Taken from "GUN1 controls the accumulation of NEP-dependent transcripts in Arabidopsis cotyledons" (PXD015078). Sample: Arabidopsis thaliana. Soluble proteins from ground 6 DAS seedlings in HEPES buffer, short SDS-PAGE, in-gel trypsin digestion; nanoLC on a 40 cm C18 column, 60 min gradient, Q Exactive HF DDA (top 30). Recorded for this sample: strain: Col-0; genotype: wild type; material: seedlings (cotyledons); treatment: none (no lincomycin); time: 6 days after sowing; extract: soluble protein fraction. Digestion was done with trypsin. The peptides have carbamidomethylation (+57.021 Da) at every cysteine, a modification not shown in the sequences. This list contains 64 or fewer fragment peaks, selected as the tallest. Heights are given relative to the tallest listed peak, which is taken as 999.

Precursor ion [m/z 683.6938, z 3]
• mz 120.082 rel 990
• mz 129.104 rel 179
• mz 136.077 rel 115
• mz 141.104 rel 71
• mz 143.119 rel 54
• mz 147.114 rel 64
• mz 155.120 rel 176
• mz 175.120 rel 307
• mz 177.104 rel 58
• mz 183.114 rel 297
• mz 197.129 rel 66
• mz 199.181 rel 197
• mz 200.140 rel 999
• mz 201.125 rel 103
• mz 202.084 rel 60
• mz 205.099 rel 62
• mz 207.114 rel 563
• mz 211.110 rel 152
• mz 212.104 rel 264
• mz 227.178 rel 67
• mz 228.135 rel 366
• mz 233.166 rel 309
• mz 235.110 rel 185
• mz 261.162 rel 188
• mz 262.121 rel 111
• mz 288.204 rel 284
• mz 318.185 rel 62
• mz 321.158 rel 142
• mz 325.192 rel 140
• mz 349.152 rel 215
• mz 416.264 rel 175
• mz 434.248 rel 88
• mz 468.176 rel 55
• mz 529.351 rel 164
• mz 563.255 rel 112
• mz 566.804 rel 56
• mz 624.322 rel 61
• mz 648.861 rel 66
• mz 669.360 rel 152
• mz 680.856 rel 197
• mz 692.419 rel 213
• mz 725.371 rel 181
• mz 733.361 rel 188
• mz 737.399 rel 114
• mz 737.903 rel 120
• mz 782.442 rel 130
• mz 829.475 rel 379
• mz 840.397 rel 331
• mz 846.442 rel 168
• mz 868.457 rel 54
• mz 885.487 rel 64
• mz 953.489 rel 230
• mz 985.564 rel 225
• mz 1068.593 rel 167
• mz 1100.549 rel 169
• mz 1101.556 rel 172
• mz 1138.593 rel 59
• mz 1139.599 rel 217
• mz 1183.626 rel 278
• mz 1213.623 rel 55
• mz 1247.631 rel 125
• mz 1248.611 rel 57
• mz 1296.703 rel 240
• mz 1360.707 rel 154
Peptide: NLSGGFILDM[+15.9949]GVHYIAGLR
Posterior probability: 99%
Alternative assignments: nothing close
Modified residues: oxidation on M10
Elemental formula: C92H145N25O26S
Matched intensity: 60%
Precursor neutral mass: 2048.060 Da
Order not fixed by the main ion series: N1-L2, S3-F6, G11-V12, A16-G17
Peak assignments: F immonium 120.082 | Y immonium 136.077 | y1+ 175.120 | internal-GF-CO 177.104 | internal-LS-H2O 183.114 | internal-IL-CO 199.181 | a2+ 200.140 | internal-LS 201.125 | internal-SGG 202.084 | internal-GF 205.099 | b2-NH3+ 211.110 | internal-IL 227.178 | b2+ 228.135 | internal-FI-CO 233.166 | internal-FI 261.162 | internal-GGF 262.121 | y2+ 288.204 | internal-GFI 318.185 | internal-SGGF 349.152 | y4+ 416.264 | y5+ 529.351 | y10++ 566.804 | y11++ 624.322 | y12-CH4SO++ 648.861 | y12++ 680.856 | y6+ 692.419 | y13++ 737.399 | y13++ 13C 737.903 | y7+ 829.475 | y9+ 985.564 | y11-CH4SO+ 1183.626 | y11+ 1247.631 | y12+ 1360.707